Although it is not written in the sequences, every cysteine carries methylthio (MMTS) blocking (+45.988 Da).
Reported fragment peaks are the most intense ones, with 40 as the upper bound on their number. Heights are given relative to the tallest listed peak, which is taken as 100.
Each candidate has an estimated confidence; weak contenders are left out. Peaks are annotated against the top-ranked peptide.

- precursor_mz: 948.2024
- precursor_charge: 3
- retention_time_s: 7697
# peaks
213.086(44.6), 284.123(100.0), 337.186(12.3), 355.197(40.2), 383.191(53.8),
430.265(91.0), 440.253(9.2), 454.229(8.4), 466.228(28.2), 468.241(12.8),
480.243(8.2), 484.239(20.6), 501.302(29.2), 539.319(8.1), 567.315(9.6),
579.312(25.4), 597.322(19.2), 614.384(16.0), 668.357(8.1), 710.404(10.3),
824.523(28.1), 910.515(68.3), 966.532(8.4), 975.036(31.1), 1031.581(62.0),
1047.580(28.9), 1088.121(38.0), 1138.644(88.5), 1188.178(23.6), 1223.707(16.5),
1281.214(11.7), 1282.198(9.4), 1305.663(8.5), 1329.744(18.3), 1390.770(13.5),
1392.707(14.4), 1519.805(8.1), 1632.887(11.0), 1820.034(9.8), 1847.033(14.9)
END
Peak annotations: 430.265 is y(4); 501.302 is y(5); 597.322 is y(11)-H2O++; 614.384 is y(6); 824.523 is y(8)
Best candidate: TGPKALPDAVTIIEPKEEEPILAPSVK (low, 60%); else something else (low, 40%)
Measured neutral mass: 2841.585 Da

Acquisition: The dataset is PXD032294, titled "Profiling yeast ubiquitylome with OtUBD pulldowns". Biological source: Saccharomyces cerevisiae. Sample details: material: whole cell lysate, affinity pulldown eluate; medium: YPD; time: mid-exponential phase. The peptides come from proteins digested with trypsin. Spectrometer: Q Exactive.